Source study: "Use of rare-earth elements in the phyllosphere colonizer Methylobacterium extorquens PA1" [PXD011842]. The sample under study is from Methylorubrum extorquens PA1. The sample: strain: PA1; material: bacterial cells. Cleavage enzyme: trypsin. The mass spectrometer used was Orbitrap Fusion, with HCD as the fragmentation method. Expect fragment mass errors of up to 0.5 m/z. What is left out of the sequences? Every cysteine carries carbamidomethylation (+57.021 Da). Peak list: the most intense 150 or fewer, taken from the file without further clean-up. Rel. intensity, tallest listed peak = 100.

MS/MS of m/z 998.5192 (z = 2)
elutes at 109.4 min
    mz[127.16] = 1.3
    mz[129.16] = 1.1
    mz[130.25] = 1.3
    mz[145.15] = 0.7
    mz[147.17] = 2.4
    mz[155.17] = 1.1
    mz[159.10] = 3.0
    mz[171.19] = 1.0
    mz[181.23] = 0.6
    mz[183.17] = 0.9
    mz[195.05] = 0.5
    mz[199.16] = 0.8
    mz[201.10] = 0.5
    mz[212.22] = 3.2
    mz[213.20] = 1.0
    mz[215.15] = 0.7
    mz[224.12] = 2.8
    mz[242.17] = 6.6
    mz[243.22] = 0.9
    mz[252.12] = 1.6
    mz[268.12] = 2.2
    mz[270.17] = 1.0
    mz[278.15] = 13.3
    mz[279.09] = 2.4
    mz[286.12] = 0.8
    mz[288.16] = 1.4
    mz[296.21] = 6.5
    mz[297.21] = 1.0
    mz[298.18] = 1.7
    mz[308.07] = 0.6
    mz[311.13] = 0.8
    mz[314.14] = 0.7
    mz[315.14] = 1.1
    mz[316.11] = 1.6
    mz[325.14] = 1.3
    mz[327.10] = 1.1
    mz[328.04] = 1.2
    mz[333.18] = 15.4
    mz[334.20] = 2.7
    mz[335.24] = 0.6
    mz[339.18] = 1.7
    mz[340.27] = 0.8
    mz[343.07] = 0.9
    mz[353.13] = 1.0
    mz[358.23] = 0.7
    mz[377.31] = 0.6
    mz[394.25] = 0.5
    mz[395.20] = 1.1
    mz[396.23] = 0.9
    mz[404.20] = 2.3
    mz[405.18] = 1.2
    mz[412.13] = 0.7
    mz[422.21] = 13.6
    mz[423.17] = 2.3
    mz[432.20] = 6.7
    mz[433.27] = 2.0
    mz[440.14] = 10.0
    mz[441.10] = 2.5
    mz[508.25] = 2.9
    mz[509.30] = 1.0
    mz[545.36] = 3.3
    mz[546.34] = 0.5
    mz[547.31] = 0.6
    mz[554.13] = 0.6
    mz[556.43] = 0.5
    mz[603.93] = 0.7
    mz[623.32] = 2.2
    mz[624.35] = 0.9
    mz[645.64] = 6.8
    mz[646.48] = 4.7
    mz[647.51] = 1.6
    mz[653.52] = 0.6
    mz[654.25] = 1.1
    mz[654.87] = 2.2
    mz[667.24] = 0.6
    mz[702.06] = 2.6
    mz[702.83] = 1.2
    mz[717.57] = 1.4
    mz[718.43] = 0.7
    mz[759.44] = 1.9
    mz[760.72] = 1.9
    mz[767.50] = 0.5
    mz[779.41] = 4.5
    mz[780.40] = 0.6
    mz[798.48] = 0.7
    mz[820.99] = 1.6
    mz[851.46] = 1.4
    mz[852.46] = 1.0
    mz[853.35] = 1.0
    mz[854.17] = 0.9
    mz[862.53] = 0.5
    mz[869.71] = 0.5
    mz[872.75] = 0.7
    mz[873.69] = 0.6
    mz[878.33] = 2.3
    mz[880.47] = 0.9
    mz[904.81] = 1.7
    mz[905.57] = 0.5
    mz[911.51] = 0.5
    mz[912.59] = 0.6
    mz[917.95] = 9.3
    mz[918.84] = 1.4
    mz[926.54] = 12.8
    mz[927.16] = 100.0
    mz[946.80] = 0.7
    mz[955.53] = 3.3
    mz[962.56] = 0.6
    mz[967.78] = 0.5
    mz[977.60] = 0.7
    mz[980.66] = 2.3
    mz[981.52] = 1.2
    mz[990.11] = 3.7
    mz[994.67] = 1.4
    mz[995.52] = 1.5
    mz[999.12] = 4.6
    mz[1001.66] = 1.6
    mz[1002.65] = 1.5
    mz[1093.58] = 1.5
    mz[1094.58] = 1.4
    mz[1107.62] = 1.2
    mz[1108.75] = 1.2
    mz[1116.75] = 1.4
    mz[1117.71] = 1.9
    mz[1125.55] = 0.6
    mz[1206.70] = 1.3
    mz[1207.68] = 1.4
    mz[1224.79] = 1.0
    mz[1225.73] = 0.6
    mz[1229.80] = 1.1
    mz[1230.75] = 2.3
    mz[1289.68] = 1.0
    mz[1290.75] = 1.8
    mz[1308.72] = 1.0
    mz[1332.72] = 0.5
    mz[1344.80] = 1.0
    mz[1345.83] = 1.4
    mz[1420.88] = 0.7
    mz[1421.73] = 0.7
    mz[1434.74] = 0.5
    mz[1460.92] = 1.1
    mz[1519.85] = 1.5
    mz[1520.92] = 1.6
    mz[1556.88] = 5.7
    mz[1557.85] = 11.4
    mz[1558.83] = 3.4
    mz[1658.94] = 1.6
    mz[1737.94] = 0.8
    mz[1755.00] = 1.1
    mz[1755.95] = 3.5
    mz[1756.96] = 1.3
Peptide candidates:
1. SGPPTPDDLDELLTLVWK: 0.99
Molecular formula: C91H142N20O30
Monoisotopic mass: 1995.0201 Da
Precursor mass error: +1.9 ppm
Intensity explained: 25%
Bond coverage: 7 of 17
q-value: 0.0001
Order taken from the database: S1-G2, P4-T5, P6-T14
Ions assigned:
147.17  y1+
159.10  imm. W
224.12  b3-H2O+
242.17  b3+
333.18  y2+
422.21  b5-H2O+
432.20  y3+
433.27  y3+ 13C
440.14  b5+
441.10  b5+ 13C
545.36  y4+
546.34  y4+ 13C
779.41  y13++
917.95  y16-H2O++ or y16-NH3++
926.54  y16++
1556.88  y13+